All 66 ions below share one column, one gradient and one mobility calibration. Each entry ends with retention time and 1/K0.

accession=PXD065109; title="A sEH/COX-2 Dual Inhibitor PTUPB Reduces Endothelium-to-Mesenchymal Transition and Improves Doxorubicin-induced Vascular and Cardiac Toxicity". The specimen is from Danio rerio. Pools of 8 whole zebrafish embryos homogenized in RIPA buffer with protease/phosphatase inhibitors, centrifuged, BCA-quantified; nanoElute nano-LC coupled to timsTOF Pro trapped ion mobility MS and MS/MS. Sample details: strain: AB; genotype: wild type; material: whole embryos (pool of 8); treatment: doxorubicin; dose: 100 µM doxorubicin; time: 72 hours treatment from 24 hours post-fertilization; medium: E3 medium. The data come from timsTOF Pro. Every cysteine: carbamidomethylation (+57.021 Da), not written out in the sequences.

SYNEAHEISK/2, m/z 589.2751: 19.7 min, 1/K0 0.873
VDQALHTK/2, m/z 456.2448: 16.7 min, 1/K0 0.794
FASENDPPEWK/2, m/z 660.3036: 59.6 min, 1/K0 0.884
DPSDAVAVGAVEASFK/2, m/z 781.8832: 64.0 min, 1/K0 1.093
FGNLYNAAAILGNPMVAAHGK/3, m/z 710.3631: 68.7 min, 1/K0 0.933
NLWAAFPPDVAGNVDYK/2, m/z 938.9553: 67.5 min, 1/K0 1.088
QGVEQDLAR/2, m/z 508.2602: 24.1 min, 1/K0 0.794
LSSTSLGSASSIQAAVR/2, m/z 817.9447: 60.5 min, 1/K0 1.029
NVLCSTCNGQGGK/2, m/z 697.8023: 21.8 min, 1/K0 0.919
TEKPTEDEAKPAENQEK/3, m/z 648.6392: 18.1 min, 1/K0 0.890
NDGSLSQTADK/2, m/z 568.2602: 18.2 min, 1/K0 0.830
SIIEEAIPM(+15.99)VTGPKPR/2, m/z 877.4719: 67.9 min, 1/K0 1.132
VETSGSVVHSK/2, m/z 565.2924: 18.2 min, 1/K0 0.880
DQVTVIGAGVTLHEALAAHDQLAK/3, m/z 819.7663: 69.7 min, 1/K0 1.030
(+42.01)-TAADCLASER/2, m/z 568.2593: 35.3 min, 1/K0 0.863
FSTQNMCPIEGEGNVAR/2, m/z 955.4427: 58.5 min, 1/K0 1.074
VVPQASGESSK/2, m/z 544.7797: 18.2 min, 1/K0 0.829
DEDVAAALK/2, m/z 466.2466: 56.3 min, 1/K0 0.775
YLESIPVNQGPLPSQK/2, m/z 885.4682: 64.1 min, 1/K0 1.060
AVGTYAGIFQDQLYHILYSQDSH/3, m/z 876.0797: 68.5 min, 1/K0 0.960
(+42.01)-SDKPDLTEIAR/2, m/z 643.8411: 58.5 min, 1/K0 0.924
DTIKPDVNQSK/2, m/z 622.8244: 21.1 min, 1/K0 0.890
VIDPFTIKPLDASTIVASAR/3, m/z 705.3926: 68.8 min, 1/K0 0.902
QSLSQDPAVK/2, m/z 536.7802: 22.6 min, 1/K0 0.843
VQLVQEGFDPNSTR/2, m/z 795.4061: 60.5 min, 1/K0 1.003
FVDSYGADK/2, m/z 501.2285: 24.2 min, 1/K0 0.811
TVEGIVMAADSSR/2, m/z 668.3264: 66.7 min, 1/K0 0.919
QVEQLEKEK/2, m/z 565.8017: 19.2 min, 1/K0 0.866
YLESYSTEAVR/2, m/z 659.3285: 58.9 min, 1/K0 0.914
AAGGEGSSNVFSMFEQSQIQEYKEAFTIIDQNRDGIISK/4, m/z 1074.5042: 69.4 min, 1/K0 1.162
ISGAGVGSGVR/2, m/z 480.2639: 22.8 min, 1/K0 0.803
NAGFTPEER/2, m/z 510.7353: 23.6 min, 1/K0 0.808
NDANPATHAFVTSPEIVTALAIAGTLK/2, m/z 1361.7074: 69.2 min, 1/K0 1.402
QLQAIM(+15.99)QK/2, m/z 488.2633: 22.5 min, 1/K0 0.786
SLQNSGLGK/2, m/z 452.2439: 21.5 min, 1/K0 0.775
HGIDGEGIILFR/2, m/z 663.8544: 69.3 min, 1/K0 0.923
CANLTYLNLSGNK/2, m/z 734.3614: 66.7 min, 1/K0 0.962
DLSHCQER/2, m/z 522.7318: 15.5 min, 1/K0 0.857
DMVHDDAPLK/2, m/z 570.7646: 67.3 min, 1/K0 0.861
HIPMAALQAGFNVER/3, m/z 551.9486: 68.3 min, 1/K0 0.856
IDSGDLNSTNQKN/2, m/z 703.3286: 21.2 min, 1/K0 0.917
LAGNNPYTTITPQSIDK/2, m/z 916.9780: 60.5 min, 1/K0 1.106
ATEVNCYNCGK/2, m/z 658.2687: 20.4 min, 1/K0 0.883
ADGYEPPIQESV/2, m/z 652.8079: 43.6 min, 1/K0 0.890
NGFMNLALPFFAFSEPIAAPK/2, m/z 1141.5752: 69.3 min, 1/K0 1.234
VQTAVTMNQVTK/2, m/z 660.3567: 56.6 min, 1/K0 0.918
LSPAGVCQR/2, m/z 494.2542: 23.1 min, 1/K0 0.814
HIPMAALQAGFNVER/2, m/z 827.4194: 68.4 min, 1/K0 1.033
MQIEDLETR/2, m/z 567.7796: 60.1 min, 1/K0 0.890
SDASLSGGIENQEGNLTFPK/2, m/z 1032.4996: 63.1 min, 1/K0 1.130
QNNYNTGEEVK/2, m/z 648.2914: 20.3 min, 1/K0 0.907
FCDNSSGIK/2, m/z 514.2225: 21.9 min, 1/K0 0.821
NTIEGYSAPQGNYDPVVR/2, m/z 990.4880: 58.8 min, 1/K0 1.088
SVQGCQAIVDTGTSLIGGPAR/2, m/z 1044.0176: 66.6 min, 1/K0 1.190
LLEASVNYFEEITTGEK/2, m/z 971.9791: 67.5 min, 1/K0 1.130
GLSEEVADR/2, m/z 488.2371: 24.4 min, 1/K0 0.796
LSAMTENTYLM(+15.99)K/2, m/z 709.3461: 59.9 min, 1/K0 0.958
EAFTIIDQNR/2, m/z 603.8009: 66.8 min, 1/K0 0.877
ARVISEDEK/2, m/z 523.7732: 18.0 min, 1/K0 0.829
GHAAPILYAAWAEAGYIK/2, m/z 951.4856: 69.4 min, 1/K0 1.132
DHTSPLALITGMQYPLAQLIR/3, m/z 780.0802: 69.6 min, 1/K0 0.892
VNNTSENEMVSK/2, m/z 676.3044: 20.8 min, 1/K0 0.901
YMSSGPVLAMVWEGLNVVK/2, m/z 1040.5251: 68.9 min, 1/K0 1.204
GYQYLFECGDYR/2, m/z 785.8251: 67.0 min, 1/K0 0.978
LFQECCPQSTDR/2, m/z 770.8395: 57.2 min, 1/K0 0.981
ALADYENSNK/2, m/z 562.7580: 22.4 min, 1/K0 0.844